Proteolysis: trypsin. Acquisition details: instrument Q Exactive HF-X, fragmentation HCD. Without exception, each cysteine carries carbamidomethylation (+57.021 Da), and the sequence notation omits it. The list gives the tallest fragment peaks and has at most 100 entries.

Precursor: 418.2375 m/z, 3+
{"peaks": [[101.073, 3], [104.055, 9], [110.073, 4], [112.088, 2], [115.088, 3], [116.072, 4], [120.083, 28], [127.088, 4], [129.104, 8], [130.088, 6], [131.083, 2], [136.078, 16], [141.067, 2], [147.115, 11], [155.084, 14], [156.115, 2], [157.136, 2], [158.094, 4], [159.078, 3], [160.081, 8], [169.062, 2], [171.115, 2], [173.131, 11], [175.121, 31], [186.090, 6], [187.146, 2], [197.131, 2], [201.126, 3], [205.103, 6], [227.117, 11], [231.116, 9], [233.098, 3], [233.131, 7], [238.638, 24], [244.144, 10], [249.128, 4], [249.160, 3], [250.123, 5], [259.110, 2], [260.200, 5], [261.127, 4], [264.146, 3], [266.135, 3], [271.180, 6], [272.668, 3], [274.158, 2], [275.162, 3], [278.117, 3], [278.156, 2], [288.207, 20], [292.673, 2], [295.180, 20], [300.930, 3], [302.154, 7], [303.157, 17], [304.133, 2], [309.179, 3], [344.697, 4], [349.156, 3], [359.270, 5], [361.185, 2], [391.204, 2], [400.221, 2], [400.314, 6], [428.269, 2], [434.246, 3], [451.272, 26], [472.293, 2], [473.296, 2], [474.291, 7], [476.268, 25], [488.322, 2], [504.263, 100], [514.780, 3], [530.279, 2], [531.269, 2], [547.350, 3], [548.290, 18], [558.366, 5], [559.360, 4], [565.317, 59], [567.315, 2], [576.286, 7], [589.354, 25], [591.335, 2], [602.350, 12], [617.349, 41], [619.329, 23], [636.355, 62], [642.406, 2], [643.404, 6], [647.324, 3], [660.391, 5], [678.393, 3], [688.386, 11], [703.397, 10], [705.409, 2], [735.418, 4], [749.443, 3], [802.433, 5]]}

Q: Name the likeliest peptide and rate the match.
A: SRPYIANYLR
Est. probability: 99%

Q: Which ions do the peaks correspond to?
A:
175.121 → y1
288.207 → y2
451.272 → y3
565.317 → y4
636.355 → y5
749.443 → y6
244.144 → b2
504.263 → b4
617.349 → b5
309.179 → b5²⁺
688.386 → b6
344.697 → b6²⁺
802.433 → b7
158.094 → y1-NH3
271.180 → y2-NH3
434.246 → y3-NH3
548.290 → y4-NH3
619.329 → y5-NH3
227.117 → b2-NH3
476.268 → a4
589.354 → a5
660.391 → a6
186.090 → internal AN
233.131 → internal PY-CO
250.123 → internal NY-CO
261.127 → internal PY
278.117 → internal NY
349.156 → internal ANY
391.204 → internal NYL
112.088 → Imm-R-NH3
136.078 → Imm-Y

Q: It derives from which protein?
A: ParB/RepB/Spo0J family partition protein (MX635_09095, A0AAW8RDI1, Carnobacterium divergens), residues 159 to 168 (not unique: other genes encoding it, 3).

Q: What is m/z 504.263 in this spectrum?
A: m/z 504.263 represents b4, namely the first 4 residues (SRPY), charge 1+.

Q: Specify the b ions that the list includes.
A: b2, b4, b5, b6 and b7.